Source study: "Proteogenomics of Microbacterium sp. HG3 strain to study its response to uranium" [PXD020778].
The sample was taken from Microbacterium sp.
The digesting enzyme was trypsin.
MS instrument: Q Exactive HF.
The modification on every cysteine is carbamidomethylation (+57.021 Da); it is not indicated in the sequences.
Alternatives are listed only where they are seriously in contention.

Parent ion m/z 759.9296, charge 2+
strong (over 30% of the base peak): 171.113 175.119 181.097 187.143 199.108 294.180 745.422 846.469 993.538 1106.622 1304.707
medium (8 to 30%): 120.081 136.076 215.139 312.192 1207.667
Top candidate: TIPTIFTGAVLTER
Conf.: high, 99%
Molecular formula: C69H115N17O21
Precursor mass error: -0.5 ppm
Explained intensity: 98%
Bonds covered: 7 of 13
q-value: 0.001
Neutral mass: 1517.845 Da
Residues whose order the peaks leave open: T1-I2, G8-E13
Interpreted peaks: 120.081 [immonium F] | 171.113 [AV internal] | 175.119 [y1] | 181.097 [PT-H2O internal] | 187.143 [a2] | 199.108 [PT internal] | 215.139 [b2] | 294.180 [b3-H2O] | 312.192 [b3] | 745.422 [y7] | 846.469 [y8] | 993.538 [y9] | 1106.622 [y10] | 1207.667 [y11] | 1304.707 [y12]